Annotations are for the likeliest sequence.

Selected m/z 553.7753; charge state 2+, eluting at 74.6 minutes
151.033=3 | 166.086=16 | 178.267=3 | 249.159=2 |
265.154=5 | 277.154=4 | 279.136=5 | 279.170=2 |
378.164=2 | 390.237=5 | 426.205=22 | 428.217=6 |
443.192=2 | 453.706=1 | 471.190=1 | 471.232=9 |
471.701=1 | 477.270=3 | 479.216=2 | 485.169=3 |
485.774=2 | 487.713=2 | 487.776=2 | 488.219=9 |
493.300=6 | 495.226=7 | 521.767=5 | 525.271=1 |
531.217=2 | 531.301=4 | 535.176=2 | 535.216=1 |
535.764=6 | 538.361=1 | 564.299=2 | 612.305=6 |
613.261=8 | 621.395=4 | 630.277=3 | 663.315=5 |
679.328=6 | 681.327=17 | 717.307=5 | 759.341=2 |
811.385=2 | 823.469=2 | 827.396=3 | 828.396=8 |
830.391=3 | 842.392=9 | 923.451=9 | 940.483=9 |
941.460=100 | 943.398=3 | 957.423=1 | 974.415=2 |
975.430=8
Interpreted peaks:
y1+ +F: 166.086
y2+ +V: 265.154
y3+ +Y: 428.217
y5+ +SD: 630.277
y6+ +S: 717.307
y7+ +I: 830.391
b2+ +IY: 277.154
b3+ +I: 390.237
b4+ +S: 477.270
b5+ +S: 564.299
b6+ +D: 679.328
b7+ +Y: 842.392
b8+ +V: 941.460
b8-H2O+: 923.451
a2+: 249.159
int. DYV: 378.164
Sequence: IYISSDYVF
Confidence: 0.99
Modifications: none | Error: +2.6 ppm | Matched intensity: 49% | Neutral mass: 1105.536 Da

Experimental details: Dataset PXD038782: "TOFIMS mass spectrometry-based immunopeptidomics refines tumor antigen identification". The biological source of the sample is Homo sapiens. The study implements ion mobility timsTOF mass spectrometry for immunopeptidomics of HLA-presented peptides and compares it with orbitrap-based immunopeptidomics on benign and malignant primary samples of solid tissue and hematological origin. Benign tissue immunopeptidomes were used to build reference databases and to identify tumor antigens. Enzyme field: none; sample not digested. Dissociation method: CID.